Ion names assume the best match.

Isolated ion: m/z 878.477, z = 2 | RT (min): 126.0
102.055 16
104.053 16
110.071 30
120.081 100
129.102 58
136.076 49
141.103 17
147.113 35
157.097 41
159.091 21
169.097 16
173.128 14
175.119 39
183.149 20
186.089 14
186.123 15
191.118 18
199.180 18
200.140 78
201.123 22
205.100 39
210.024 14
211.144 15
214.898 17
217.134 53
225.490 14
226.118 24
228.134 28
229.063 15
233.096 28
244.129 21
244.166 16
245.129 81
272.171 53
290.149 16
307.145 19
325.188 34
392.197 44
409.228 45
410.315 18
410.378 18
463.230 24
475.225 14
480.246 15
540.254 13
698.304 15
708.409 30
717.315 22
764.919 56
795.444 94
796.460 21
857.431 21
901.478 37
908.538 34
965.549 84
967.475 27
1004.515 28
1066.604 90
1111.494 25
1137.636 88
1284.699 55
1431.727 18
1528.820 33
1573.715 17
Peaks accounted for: 110.071 immonium H, 120.081 immonium F, 173.128 int(IS-CO), 175.119 y1+, 183.149 int(LP-CO), 200.140 a2+, 201.123 int(IS), 211.144 int(LP), 217.134 int(PF-CO), 228.134 b2+, 245.129 int(PF), 272.171 y2+, 325.188 b3+, 392.197 y3-NH3+, 409.228 y3+, 463.230 int(PFFA), 708.409 y6+, 764.919 y14++, 795.444 y7+, 908.538 y8+, 965.549 y9+, 1066.604 y10+, 1137.636 y11+, 1284.699 y12+, 1528.820 y14+
Rank 1: NLPFFATGISSVIHPR 99%
Modified residues: none; Formula: C82H126N22O21; Monoisotopic mass: 1754.9468 Da; Intensity explained: 59%; Cleavages seen: 12 of 15; Observed mass: 1754.939 Da; Residues whose order the peaks leave open: N1-L2, S11-I13

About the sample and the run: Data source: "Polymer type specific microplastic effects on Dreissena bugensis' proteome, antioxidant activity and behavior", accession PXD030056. The specimen is from Dreissena rostriformis bugensis. Experimental condition: material: digestive gland. The proteins had been digested by trypsin. Analysis was carried out on Q Exactive HF-X.